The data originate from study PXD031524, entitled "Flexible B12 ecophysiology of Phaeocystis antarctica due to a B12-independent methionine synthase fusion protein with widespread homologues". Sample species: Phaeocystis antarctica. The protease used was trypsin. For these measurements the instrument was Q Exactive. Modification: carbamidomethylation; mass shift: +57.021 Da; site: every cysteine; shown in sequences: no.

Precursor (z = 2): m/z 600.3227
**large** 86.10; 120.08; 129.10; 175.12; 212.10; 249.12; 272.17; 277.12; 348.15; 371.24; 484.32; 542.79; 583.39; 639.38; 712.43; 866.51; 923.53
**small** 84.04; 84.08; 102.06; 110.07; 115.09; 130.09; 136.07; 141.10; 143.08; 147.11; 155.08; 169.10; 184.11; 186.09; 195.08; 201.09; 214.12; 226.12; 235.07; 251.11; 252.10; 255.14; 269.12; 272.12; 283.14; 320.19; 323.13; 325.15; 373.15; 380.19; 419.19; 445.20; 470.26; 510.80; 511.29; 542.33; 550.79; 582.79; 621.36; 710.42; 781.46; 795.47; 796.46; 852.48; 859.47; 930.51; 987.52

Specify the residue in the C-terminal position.
Lysine, K.

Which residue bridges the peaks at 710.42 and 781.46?
The gap equals 71.04 and corresponds to alanine (A), which has a residue mass of 71.04.

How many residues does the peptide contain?
The peptide has 12 residues.

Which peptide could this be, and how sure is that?
FEAAAAPPGQLK [0.99]

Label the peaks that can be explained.
- 639.38: y(6)
- 120.08: imm(F)
- 277.12: b(2)
- 249.12: a(2)
- 86.10: imm(L/I)
- 923.53: y(10)
- 348.15: b(3)
- 129.10: y(1)-H2O
- 155.08: internal PG
- 542.33: y(5)
- 710.42: y(7)
- 214.12: internal AAA
- 143.08: internal AA
- 84.08: imm(K-NH3)
- 781.46: y(8)
- 102.06: imm(E)
- 147.11: y(1)
- 115.09: internal AA-CO
- 272.12: internal EAA
- 84.04: imm(E-H2O)
- 320.19: y(6)^2
- 141.10: internal AP-CO
- 380.19: internal PPGQ
- 130.09: y(1)-NH3
- 419.19: b(4)
- 283.14: internal PGQ
- 169.10: internal AP
- 852.48: y(9)
- 201.09: internal EA

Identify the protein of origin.
EF-hand domain-containing protein (PANT1444_LOCUS5091, A0A7S0E816), residues 212 to 223.

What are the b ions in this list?
b2, b3 and b4.

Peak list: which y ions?
y1, y5, y6, y7, y8, y9 and y10.

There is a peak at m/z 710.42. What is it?
The ion at m/z 710.42 is y(7), corresponding to the last 7 residues (APPGQLK), charge 1+.